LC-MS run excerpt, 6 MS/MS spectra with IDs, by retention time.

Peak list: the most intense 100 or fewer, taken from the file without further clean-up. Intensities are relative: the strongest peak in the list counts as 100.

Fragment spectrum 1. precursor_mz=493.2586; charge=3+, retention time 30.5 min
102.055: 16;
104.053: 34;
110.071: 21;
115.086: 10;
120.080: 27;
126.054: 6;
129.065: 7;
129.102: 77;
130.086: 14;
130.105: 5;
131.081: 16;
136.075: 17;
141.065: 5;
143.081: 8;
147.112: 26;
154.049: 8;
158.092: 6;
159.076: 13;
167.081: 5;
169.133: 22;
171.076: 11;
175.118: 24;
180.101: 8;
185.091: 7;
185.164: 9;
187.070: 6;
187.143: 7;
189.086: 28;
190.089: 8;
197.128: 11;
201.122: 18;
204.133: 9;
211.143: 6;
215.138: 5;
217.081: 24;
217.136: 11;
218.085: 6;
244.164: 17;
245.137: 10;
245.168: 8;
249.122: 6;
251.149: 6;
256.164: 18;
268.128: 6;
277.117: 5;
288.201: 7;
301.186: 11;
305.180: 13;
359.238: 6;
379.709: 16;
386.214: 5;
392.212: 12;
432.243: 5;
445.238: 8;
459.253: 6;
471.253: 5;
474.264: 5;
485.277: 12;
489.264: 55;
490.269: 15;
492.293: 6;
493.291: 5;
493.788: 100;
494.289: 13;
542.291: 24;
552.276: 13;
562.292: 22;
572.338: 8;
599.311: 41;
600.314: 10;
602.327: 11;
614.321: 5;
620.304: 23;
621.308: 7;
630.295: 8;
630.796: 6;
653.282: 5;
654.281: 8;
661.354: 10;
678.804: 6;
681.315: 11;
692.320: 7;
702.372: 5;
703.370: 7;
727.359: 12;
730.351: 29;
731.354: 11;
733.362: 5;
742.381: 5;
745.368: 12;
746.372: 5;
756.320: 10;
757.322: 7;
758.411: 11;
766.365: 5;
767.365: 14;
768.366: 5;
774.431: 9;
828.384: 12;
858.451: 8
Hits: {"LKSEGETIMPSTGK": "99%"}
Marked peaks:
mz,ion
102.055,E immonium
104.053,M immonium
129.102,y1-18
130.086,y1-17
130.105,y1-18 13C
147.112,y1
204.133,y2
245.137,y5^2+
305.180,y3
392.212,y4
471.253,y5-18
489.264,y5
490.269,y5 13C
620.304,y6
621.308,y6 13C
727.359,b7-18
745.368,b7
746.372,b7 13C
858.451,b8

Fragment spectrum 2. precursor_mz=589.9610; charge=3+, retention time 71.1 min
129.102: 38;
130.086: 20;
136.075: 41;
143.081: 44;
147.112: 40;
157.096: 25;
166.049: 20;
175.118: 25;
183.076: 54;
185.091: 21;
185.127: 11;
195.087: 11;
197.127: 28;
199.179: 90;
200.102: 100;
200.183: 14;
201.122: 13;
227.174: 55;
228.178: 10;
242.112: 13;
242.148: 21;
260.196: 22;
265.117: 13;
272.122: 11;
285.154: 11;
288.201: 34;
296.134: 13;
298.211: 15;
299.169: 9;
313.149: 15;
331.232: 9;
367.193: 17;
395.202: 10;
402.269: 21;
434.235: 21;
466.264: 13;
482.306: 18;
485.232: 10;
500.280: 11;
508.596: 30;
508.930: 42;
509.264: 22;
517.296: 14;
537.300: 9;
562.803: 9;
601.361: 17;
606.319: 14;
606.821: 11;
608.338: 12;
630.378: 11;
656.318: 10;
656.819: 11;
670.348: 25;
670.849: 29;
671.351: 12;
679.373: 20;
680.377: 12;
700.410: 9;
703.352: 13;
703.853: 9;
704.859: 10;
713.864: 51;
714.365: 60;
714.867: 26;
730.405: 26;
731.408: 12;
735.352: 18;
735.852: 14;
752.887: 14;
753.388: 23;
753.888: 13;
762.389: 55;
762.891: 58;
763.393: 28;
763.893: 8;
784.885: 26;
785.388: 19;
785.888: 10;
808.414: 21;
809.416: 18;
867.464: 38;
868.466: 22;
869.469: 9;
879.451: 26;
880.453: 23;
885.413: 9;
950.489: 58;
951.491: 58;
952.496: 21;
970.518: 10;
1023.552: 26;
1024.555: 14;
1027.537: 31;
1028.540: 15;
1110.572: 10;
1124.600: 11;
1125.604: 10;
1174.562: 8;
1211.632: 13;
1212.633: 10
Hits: {"AQVTGHM[+15.9949]GPDQLDAALK": "99%"}
Marked peaks:
mz,ion
129.102,y1-18
130.086,y1-17
147.112,y1
183.076,b2-17
200.102,b2
260.196,y2
296.134,int. TGH
299.169,b3
331.232,y3
395.202,int. VTGH
402.269,y4
517.296,y5
630.378,y6
656.318,y12^2+
656.819,y12^2+ 13C
703.352,y14-64^2+
703.853,y14-64^2+ 13C
735.352,y14^2+
735.852,y14^2+ 13C
752.887,y15-64^2+
753.388,y15-64^2+ 13C
753.888,y15-64^2+ 13C2
784.885,y15^2+
785.388,y15^2+ 13C
785.888,y15^2+ 13C2
970.518,y9
1027.537,y10
1028.540,y10 13C
1110.572,y11-64
1174.562,y11

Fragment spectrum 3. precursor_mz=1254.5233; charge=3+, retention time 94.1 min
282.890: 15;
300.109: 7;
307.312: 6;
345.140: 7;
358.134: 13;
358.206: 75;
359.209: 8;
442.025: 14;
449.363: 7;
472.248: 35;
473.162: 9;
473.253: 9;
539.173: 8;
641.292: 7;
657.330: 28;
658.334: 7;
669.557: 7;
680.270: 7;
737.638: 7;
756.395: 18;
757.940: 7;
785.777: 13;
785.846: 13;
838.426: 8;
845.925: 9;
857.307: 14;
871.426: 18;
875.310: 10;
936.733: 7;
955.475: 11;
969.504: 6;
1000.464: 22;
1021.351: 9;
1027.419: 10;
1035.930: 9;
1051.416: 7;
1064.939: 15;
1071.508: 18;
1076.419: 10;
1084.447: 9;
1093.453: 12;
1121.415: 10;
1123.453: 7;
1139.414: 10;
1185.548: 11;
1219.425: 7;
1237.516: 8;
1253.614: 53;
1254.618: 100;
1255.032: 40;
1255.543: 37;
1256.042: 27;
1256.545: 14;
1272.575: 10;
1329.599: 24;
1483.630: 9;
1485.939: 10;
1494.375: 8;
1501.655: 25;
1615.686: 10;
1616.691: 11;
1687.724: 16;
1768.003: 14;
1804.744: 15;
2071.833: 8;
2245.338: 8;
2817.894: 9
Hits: {"NDQDTWDYTNPNLGGPDGDADGNGSNAEDVNANPNK": "90%"}
Marked peaks:
mz,ion
345.140,int. QDT
358.134,b3
358.206,y3
359.209,y3 13C
472.248,y4
473.162,b4
473.253,y4 13C
657.330,y6
658.334,y6 13C
756.395,y7
857.307,b7-18
871.426,y8
875.310,b7
1000.464,y9
1021.351,b8-17
1027.419,y21-17^2+
1035.930,y21^2+
1071.508,y10
1084.447,y23-17^2+
1121.415,b9-18
1139.414,b9
1185.548,y11
1272.575,y12
1329.599,y13
1483.630,y15-17
1615.686,y16
1616.691,y16 13C

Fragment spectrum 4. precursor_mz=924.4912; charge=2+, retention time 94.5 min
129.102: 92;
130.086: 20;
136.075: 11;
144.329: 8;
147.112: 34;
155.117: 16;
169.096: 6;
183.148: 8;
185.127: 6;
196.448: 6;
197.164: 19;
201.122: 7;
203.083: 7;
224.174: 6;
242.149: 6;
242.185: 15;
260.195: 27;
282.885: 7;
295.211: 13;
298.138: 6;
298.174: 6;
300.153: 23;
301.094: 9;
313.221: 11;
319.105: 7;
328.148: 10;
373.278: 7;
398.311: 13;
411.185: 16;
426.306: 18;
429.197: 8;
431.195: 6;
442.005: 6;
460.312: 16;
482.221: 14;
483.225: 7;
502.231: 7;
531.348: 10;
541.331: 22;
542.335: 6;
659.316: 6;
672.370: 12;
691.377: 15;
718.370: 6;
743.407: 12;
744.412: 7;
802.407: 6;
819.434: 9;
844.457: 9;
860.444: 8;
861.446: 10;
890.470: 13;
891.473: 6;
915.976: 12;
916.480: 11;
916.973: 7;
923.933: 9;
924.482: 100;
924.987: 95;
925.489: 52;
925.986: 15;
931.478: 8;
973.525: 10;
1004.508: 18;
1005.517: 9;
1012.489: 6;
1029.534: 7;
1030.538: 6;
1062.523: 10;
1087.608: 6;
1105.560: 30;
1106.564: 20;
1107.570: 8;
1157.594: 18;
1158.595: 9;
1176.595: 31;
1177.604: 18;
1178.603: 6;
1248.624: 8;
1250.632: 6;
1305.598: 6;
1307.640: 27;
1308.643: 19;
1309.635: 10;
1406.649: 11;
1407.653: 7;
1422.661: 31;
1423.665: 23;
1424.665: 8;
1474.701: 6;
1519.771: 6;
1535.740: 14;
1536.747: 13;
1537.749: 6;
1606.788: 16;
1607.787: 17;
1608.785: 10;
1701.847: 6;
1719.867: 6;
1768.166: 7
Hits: {"KLALDMATNAQC[+57.0215]ASLLK": "99%"}
Marked peaks:
mz,ion
129.102,y1-18
130.086,y1-17
147.112,y1
185.127,int. LA
201.122,int. SL
203.083,int. MA
224.174,b2-18
242.185,b2
260.195,y2
295.211,b3-18
300.153,int. ALD
301.094,int. C[+57.0215]AS-18
313.221,b3
319.105,int. C[+57.0215]AS
373.278,y3
398.311,a4
426.306,b4
431.195,int. ALDM
460.312,y4
531.348,y5
541.331,b5
542.335,b5 13C
659.316,b12^2+
672.370,b6
691.377,y6
743.407,b7
744.412,b7 13C
802.407,y7-17
819.434,y7
844.457,b8
860.444,y16^2+
890.470,y8
891.473,y8 13C
915.976,prec-17^2+
916.480,prec-17^2+ 13C
924.482,prec^2+
924.987,prec^2+ 13C
925.489,prec^2+ 13C2
925.986,prec^2+ 13C3
1004.508,y9
1005.517,y9 13C
1029.534,b10
1030.538,b10 13C
1105.560,y10
1106.564,y10 13C
1107.570,y10 13C2
1157.594,b11
1158.595,b11 13C
1176.595,y11
1177.604,y11 13C
1178.603,y11 13C2
1307.640,y12
1308.643,y12 13C
1309.635,y12 13C2
1422.661,y13
1423.665,y13 13C
1424.665,y13 13C2
1535.740,y14
1536.747,y14 13C
1537.749,y14 13C2
1606.788,y15
1607.787,y15 13C
1608.785,y15 13C2
1701.847,b16
1719.867,y16

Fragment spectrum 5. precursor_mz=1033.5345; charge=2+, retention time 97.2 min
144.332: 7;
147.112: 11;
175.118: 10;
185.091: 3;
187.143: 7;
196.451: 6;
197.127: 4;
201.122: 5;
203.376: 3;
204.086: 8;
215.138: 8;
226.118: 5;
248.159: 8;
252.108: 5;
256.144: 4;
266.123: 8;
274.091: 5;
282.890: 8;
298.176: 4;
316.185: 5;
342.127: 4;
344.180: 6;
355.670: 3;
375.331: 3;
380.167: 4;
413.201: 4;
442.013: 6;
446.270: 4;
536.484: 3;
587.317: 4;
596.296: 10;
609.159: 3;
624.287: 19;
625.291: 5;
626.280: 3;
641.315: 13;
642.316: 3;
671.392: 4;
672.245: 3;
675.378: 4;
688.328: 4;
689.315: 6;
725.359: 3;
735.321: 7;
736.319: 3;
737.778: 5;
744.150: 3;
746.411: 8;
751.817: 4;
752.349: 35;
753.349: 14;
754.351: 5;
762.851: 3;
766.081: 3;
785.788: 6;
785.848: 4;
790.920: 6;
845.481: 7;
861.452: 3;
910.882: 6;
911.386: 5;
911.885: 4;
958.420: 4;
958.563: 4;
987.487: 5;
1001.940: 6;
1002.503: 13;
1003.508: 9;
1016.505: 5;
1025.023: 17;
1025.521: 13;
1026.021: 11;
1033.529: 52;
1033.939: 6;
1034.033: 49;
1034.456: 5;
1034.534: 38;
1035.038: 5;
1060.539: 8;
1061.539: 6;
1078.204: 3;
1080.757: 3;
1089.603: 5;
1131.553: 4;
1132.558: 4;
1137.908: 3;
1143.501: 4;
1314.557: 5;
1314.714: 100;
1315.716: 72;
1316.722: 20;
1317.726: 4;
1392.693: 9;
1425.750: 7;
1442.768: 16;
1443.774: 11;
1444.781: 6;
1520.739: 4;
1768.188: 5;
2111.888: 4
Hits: {"VAMANHQPQMLVAGATSIAR": "99%"}
Marked peaks:
mz,ion
175.118,y1
201.122,int. SI
226.118,int. QP
252.108,int. NH
266.123,int. HQ
380.167,int. NHQ
446.270,y4
596.296,a6
624.287,b6
625.291,b6 13C
675.378,y7
735.321,b7-17
736.319,b7-17 13C
746.411,y8
752.349,b7
753.349,b7 13C
754.351,b7 13C2
845.481,y9
958.563,y10
1025.023,prec-17^2+
1025.521,prec-17^2+ 13C
1026.021,prec-17^2+ 13C2
1033.529,prec^2+
1034.033,prec^2+ 13C
1034.534,prec^2+ 13C2
1035.038,prec^2+ 13C3
1089.603,y11
1314.714,y13
1315.716,y13 13C
1316.722,y13 13C2
1317.726,y13 13C3
1425.750,y14-17
1442.768,y14
1443.774,y14 13C
1444.781,y14 13C2

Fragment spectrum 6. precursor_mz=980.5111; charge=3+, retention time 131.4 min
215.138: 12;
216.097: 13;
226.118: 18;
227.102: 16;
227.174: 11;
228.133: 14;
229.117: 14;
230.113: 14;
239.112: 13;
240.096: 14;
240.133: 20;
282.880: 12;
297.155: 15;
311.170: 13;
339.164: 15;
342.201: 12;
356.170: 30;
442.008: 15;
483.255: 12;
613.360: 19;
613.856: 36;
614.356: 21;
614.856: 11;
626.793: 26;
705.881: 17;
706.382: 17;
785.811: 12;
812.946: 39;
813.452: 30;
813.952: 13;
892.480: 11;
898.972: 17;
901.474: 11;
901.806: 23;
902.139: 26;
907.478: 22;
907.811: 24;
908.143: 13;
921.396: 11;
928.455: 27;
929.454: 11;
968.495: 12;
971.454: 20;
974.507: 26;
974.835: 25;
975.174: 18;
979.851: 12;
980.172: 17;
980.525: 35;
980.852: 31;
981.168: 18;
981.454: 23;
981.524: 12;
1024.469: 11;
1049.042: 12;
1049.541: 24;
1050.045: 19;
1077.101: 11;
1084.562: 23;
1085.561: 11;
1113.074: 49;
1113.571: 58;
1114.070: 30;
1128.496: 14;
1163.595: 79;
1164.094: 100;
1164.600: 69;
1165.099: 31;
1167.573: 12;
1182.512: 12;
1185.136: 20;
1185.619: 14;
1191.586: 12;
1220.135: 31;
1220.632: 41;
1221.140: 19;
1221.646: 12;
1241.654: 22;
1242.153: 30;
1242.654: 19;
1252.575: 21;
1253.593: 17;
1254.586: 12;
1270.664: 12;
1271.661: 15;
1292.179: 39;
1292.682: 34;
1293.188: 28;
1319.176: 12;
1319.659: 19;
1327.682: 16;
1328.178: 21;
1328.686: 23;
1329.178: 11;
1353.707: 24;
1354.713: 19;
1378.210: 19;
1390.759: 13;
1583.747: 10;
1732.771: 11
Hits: {"SVVNTLTGASNVGDTLPTGQLSNVPWRR": "90%"}
Marked peaks:
mz,ion
216.097,int. GAS
230.113,int. TGA
311.170,int. NVP
483.255,b5-18
705.881,y12^2+
706.382,y12^2+ 13C
812.946,y14^2+
813.452,y14^2+ 13C
813.952,y14^2+ 13C2
898.972,y16^2+
974.507,prec-18^3+
974.835,prec-18^3+ 13C
975.174,prec-18^3+ 13C2
1049.042,y19^2+
1049.541,y19^2+ 13C
1050.045,y19^2+ 13C2
1084.562,y20^2+
1113.074,y21^2+
1113.571,y21^2+ 13C
1114.070,y21^2+ 13C2
1163.595,y22^2+
1164.094,y22^2+ 13C
1164.600,y22^2+ 13C2
1165.099,y22^2+ 13C3
1220.135,y23^2+
1220.632,y23^2+ 13C
1221.140,y23^2+ 13C2
1221.646,y23^2+ 13C3
1270.664,y24^2+
1319.176,y25-17^2+
1327.682,y25^2+
1328.178,y25^2+ 13C
1328.686,y25^2+ 13C2
1329.178,y25^2+ 13C3

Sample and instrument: The sample material stems from Sparus aurata. Experimental condition: material: skin mucus; treatment: hypoxia. Digestion of the proteins employed trypsin. The instrument in this experiment was Q Exactive.